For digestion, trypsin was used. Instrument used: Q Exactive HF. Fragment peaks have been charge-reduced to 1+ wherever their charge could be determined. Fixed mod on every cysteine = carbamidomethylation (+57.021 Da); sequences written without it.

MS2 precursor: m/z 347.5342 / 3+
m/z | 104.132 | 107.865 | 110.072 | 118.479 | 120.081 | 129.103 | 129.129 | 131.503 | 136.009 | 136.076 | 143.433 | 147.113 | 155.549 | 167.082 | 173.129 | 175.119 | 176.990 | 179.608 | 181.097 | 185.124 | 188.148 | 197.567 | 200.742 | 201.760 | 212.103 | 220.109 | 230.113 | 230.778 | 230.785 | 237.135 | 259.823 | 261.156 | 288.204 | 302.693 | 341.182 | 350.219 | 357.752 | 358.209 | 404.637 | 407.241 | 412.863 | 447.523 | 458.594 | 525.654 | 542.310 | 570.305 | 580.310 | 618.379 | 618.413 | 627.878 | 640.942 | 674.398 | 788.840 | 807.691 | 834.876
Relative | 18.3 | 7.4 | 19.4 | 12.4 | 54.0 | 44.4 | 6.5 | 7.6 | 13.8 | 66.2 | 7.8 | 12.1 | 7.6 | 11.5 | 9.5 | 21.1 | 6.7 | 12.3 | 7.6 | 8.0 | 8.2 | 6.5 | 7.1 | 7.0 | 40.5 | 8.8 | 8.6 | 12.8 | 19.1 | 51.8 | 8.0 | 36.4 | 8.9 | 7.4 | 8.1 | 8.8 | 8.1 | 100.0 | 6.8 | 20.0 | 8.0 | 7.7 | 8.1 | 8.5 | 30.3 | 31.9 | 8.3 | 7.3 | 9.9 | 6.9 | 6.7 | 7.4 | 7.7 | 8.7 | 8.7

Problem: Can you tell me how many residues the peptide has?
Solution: Its length is 9 residues.

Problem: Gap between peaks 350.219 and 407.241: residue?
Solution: Between the peaks lies a gap of 57.022, matching glycine (G), for which the residue mass is 57.021.

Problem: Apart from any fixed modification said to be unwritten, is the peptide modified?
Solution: No, there is none to report.

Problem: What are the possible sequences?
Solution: VHIGYLPNK
Estimated confidence: 99%
Other possibilities: none in contention

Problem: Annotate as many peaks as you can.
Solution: 110.072 (imm(H)); 129.103 (y(1)-H2O); 136.076 (imm(Y)); 147.113 (y(1)); 179.608 (y(3) 2+); 212.103 (PN internal); 237.135 (b(2)); 261.156 (y(2)); 341.182 (y(3)-NH3); 350.219 (b(3)); 358.209 (y(3)); 407.241 (b(4)); 542.310 (a(5)); 570.305 (b(5))

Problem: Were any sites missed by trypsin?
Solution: It has none.

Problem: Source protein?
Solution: GTP cyclohydrolase 1 (Gch1, Q05915), residues 143 to 151.